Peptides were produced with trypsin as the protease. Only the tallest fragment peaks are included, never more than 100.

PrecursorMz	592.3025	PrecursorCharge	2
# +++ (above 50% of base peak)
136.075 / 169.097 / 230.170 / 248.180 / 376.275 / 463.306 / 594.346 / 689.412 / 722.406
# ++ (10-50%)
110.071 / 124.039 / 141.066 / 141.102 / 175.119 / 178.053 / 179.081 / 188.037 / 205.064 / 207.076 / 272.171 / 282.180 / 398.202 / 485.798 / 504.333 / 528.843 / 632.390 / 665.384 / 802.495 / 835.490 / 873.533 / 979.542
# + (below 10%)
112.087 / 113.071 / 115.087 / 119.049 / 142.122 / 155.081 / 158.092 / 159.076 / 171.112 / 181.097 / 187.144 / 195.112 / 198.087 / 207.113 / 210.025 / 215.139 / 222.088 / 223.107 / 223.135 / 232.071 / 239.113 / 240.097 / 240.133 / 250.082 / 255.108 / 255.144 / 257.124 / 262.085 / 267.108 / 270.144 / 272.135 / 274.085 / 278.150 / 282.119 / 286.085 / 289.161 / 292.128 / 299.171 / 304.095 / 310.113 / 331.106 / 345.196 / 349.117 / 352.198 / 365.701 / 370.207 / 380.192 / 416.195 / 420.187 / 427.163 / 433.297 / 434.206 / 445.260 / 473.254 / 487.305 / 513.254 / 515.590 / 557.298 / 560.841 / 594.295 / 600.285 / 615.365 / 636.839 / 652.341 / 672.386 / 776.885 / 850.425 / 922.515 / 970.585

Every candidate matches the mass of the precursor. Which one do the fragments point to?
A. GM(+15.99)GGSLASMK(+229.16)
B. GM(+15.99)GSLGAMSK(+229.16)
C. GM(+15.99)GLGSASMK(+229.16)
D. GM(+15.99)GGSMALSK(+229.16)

Answer: B
Ion types: b and y; matched: 7 for A, 11 for B, 7 for C and 6 for D.

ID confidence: secure
Peak labels: 141.066 is b(2)-CH4SO, 198.087 is b(3)-CH4SO, 205.064 is b(2), 230.170 is whole tag, 262.085 is b(3), 331.106 is b(4)-H2O, 349.117 is b(4), 376.275 is y(1), 398.202 is b(5)-CH4SO, 463.306 is y(2), 594.346 is y(3), 665.384 is y(4), 722.406 is y(5), 835.490 is y(6), 922.515 is y(7), 979.542 is y(8)